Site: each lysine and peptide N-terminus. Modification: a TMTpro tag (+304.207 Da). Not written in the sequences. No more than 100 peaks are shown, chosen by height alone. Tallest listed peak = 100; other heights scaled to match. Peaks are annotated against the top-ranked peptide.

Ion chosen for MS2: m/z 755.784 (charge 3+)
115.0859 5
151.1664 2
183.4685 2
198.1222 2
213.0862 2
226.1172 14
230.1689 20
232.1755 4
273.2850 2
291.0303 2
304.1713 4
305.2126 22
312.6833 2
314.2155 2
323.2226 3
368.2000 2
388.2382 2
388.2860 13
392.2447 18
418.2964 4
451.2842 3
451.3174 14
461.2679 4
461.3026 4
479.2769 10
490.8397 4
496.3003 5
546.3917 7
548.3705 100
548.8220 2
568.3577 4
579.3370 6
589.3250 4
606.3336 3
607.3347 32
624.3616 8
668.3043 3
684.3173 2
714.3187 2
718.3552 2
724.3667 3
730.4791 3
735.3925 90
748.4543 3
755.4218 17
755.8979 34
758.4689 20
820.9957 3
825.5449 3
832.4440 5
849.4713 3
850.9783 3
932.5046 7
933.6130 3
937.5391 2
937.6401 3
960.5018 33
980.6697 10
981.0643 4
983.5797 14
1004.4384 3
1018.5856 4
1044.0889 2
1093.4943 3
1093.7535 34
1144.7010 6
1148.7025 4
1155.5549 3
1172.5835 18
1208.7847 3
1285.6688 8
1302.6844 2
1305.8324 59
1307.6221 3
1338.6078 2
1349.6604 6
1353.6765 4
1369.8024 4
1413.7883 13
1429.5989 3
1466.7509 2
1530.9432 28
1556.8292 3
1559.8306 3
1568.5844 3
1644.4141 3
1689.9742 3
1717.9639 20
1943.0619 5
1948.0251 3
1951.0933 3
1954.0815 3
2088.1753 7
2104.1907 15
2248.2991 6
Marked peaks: 451.3174 [y1+ +K], 548.3705 [y2+ +P], 980.6697 [y3+ +K], 490.8397 [y3++], 1093.7535 [y4+ +L], 1208.7847 [y5+ +D], 1305.8324 [y6+ +P], 1530.9432 [y8+ +PQ], 392.2447 [b1+ +S], 479.2769 [b2+ +S], 607.3347 [b3+ +Q], 735.3925 [b4+ +Q], 832.4440 [b5+ +P], 960.5018 [b6+ +Q], 1172.5835 [b8+ +PD], 1285.6688 [b9+ +L], 1717.9639 [b10+ +K], 820.9957 [y9-H2O++], 461.2679 [b2-H2O+], 589.3250 [b3-H2O+], 1155.5549 [b8-NH3+], 850.9783 [b10-NH3++], 451.2842 [a2+], 579.3370 [a3+], 932.5046 [a6+], 1689.9742 [a10+], 198.1222 [int QP-CO], 213.0862 [int PD], 226.1172 [int QP], 546.3917 [int LK], 758.4689 [int PDLK], 983.5797 [int PQPDLK], 305.2126 [tag ion]
Candidate peptides: {"SSQQPQPDLKPK": 0.99}
Theoretical neutral mass: 2264.3310 Da
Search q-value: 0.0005
Residues whose order the peaks leave open: none

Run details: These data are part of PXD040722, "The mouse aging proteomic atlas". The sample was sourced from Mus musculus. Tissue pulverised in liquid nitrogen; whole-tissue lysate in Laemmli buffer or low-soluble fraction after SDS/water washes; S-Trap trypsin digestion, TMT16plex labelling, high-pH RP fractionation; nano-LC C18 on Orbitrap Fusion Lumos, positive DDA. Digestion of the proteins employed trypsin. Acquisition was done on Orbitrap Fusion Lumos.